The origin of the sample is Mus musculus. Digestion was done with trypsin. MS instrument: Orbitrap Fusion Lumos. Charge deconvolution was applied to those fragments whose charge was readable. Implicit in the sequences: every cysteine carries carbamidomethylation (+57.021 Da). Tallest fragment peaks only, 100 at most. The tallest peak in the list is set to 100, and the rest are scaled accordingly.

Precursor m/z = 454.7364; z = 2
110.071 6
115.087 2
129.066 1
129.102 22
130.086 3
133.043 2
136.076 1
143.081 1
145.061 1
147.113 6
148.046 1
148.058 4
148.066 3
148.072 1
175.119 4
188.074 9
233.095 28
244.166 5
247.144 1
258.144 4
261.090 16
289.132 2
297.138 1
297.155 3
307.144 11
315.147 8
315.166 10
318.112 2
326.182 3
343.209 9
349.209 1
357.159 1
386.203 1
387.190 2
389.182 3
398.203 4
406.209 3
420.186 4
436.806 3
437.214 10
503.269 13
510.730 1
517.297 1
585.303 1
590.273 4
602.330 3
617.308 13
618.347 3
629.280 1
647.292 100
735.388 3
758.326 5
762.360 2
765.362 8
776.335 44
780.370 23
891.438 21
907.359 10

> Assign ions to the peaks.
y1-H2O (129.102); y1-NH3 (130.086); immonium C(cam) (133.043); immonium Y (136.076); y1 (147.113); y2-H2O (289.132); y2 (307.144); b3-NH3 (389.182); b3 (406.209); b5-NH3 (585.303); b5 (602.330); y5 (617.308); b6 (762.360); y6 (780.370)

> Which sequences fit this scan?
KYNPVCK
Conf.: confident